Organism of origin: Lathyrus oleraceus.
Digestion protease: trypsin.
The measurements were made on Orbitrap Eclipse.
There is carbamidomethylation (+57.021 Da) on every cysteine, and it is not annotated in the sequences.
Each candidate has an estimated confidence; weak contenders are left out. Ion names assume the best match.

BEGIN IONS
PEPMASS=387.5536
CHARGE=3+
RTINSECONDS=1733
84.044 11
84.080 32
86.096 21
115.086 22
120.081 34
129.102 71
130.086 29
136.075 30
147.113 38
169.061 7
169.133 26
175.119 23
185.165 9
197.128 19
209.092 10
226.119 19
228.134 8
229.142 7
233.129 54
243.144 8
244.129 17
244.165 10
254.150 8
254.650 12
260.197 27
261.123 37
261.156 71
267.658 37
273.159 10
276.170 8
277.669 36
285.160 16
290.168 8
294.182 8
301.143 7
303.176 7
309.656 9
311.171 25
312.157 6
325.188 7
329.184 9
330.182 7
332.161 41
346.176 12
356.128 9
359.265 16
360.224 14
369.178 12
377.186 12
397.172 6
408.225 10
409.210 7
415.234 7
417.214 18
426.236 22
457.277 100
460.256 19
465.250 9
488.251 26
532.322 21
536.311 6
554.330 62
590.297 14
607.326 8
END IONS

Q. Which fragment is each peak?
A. 147.113 [y1 +K] | 261.156 [y2 +N] | 360.224 [y3 +V] | 457.277 [y4 +P] | 229.142 [y4++] | 554.330 [y5 +P] | 277.669 [y5++] | 276.170 [b2 +FK] | 607.326 [b5 +PYA] | 129.102 [y1-H2O] | 130.086 [y1-NH3] | 243.144 [y2-H2O] | 244.129 [y2-NH3] | 590.297 [b5-NH3] | 294.182 [internal PPV] | 311.171 [internal PVN] | 332.161 [internal PYA] | 408.225 [internal PPVN] | 460.256 [internal KPYA] | 84.080 [imm(K-NH3)] | 120.081 [imm(F)] | 136.075 [imm(Y)]

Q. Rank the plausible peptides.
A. FKPYAPPVNK - very high, 99%

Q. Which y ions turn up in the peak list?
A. y1, y2, y3, y4 and y5.

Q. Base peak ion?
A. What appears at m/z 457.277 is y4, namely the last 4 residues (PVNK), charge 1+.